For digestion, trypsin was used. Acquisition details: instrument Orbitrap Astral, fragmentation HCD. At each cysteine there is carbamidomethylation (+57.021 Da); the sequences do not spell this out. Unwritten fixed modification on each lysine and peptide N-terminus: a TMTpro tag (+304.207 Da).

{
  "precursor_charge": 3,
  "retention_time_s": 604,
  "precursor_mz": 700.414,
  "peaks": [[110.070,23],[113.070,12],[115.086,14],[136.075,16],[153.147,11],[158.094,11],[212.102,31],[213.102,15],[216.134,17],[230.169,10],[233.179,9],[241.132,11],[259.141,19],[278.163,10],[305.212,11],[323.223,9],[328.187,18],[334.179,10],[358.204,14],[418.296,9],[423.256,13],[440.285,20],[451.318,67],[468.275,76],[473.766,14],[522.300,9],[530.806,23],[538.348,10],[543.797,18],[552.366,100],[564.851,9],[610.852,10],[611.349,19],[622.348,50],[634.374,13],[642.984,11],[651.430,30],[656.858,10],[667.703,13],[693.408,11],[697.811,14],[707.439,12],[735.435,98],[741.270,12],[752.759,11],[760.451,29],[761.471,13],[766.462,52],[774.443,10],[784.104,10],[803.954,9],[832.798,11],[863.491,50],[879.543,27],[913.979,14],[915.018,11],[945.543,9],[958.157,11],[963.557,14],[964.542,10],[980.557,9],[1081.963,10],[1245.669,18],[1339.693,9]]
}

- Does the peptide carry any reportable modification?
  Yes, it is modified: citrullination on R7.

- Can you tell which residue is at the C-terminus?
  Lysine, K.

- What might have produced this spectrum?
  YPGIQTR(cit)VLDVTK (strong, 90%)

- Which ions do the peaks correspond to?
  imm(Y)	136.075
internal TR(cit)	259.141
intact tag	305.212
internal VLD	328.187
internal TR(cit)V	358.204
y1	451.318
b1	468.275
y2	552.366
b8^2+	610.852
b3	622.348
y3	651.430
a4	707.439
b4	735.435
y4	766.462
b11^2+	774.443
b5	863.491
y5	879.543
b6	964.542

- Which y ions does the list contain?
  y1, y2, y3, y4 and y5.

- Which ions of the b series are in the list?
  b1, b3, b4, b5, b6, b8 and b11.

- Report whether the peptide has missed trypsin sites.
  No.